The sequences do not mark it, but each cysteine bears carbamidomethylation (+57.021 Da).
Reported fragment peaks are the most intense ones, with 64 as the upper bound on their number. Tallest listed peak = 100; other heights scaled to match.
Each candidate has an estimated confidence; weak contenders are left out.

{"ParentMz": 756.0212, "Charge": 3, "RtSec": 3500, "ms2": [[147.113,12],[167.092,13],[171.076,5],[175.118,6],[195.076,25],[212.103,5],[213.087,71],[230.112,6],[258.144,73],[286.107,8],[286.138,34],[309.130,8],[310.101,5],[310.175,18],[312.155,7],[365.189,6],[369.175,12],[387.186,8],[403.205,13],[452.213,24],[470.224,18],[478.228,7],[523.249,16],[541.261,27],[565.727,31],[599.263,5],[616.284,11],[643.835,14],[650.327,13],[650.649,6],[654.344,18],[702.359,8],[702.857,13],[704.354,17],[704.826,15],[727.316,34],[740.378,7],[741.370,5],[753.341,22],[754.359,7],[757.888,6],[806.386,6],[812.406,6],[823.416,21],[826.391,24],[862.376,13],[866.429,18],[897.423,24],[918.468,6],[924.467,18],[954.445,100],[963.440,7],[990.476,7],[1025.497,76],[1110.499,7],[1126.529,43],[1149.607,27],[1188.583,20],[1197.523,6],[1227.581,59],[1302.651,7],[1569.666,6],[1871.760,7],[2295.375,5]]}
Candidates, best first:
1. (carb)-YREYRDLTTAGAVTQCYR (confidence 0.90)
Modifications: carbamylation on the N-terminus
Chemical formula: C96H148N30O32S
Error: -7.9 ppm
Backbone bonds with an ion: 9 of 17
Protein match: Large ribosomal subunit protein eL20 (RPL18A, Q02543)
Organism: Homo sapiens
Order taken from the database: Y1-Y4, R5-L7, T14-Y17
Marked peaks:
mz,ion
954.445,y8
1025.497,y9
1227.581,y11
1126.529,y10
727.316,y5
897.423,y7
826.391,y6
806.386,y14(2+)
812.406,b14-NH3(2+)
175.118,y1
230.112,internal TAG
212.103,internal TAG-H2O

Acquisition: Species sampled: Homo sapiens. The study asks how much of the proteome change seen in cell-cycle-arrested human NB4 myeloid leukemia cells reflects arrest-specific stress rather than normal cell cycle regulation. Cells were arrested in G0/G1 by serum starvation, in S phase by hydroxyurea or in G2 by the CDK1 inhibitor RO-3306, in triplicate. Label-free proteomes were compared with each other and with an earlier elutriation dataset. Recorded for this sample: strain: NB4; material: cells; medium: RPMI-1640; method: label-free nanoLC-MS/MS, Q Exactive, Top10 HCD. The data were collected using HCD fragmentation.